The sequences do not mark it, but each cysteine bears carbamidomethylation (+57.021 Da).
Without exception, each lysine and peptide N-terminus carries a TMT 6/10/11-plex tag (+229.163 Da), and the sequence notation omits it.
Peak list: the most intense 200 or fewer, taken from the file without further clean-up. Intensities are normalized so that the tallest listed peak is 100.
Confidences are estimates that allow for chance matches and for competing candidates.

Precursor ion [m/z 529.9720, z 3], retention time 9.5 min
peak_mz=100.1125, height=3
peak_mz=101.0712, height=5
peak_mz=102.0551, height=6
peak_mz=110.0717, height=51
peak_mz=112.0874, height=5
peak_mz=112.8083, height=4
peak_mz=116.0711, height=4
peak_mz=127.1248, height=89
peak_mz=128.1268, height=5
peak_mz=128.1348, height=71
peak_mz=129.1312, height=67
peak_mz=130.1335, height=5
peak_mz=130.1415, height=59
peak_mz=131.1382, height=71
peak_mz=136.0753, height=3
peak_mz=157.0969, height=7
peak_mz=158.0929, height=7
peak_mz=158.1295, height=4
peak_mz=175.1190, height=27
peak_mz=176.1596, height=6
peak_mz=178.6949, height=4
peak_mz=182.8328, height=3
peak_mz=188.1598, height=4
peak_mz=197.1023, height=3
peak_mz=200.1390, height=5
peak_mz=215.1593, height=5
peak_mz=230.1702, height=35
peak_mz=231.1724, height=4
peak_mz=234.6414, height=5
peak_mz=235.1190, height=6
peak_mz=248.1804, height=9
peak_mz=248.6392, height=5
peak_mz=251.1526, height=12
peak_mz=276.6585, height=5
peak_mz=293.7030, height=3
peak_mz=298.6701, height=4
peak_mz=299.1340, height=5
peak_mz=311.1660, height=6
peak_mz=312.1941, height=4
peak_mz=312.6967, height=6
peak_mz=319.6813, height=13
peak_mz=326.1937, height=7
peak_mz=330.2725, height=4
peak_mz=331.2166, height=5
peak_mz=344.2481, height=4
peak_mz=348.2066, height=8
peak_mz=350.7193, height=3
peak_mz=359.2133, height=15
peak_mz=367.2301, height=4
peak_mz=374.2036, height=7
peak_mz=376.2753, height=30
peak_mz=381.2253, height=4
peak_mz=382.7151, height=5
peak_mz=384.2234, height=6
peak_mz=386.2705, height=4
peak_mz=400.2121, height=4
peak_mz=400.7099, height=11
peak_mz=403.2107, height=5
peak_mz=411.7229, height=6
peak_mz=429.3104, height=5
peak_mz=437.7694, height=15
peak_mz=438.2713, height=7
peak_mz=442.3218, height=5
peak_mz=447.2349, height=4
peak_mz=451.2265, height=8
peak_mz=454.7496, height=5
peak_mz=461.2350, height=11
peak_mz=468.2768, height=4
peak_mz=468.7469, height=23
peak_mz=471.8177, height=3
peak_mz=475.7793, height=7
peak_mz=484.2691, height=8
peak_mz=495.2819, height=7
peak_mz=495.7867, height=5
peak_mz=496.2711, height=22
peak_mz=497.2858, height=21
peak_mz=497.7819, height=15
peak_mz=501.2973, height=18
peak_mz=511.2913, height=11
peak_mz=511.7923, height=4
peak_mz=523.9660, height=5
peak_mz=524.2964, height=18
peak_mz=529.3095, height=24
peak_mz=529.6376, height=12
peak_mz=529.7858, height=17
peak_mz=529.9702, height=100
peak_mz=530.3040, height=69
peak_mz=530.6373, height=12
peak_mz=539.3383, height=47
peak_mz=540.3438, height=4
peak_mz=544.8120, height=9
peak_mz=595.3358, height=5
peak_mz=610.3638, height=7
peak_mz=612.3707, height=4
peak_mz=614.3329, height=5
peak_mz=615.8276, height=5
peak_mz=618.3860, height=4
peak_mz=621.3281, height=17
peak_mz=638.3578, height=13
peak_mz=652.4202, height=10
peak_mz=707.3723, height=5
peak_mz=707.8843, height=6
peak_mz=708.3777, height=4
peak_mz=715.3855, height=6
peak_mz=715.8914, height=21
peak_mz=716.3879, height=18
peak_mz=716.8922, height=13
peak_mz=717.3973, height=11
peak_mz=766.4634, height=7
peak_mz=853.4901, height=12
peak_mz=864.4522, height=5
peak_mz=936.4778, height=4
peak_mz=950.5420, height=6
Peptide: RDHPSNIYK (99%)
Mods: only the fixed ones
Formula: C65[13C]8H116N18[15N]2O19
Monoisotopic mass: 1586.8935 Da
Mass error: +0.4 ppm
Cleavages seen: 8 of 8
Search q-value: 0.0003
Precursor neutral mass: 1586.894 Da
Stretches of unproven order: none
Ions assigned: H immonium (110.0717); R-NH3 immonium (112.0874); reporter (127.1248); reporter (128.1268); reporter (128.1348); reporter (129.1312); reporter (130.1335); reporter (130.1415); reporter (131.1382); Y immonium (136.0753); intact tag (230.1702); intact tag M+1 (231.1724); int(HP) (235.1190); b2²⁺ (251.1526); int(PSN) (299.1340); b3-NH3²⁺ (311.1660); b3²⁺ (319.6813); y1 (376.2753); b1 (386.2705); b5-NH3²⁺ (403.2107); b5²⁺ (411.7229); b6²⁺ (468.7469); y6²⁺ (475.7793); b2-NH3 (484.2691); b2 (501.2973); precursor-H2O³⁺ (523.9660); precursor-NH3³⁺ (524.2964); precursor³⁺ (529.9702); precursor³⁺ M+1 (530.3040); precursor³⁺ M+2 (530.6373); y2 (539.3383); y2 M+1 (540.3438); a3 (610.3638); b3-NH3 (621.3281); b3 (638.3578); y3 (652.4202); y4 (766.4634); y5 (853.4901); b6 (936.4778); y6 (950.5420)

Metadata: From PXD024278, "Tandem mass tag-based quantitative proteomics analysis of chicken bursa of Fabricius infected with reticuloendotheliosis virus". Sample source (organism): Gallus gallus. Peptides were produced with trypsin as the protease. Instrument: Q Exactive Plus; fragmentation: HCD.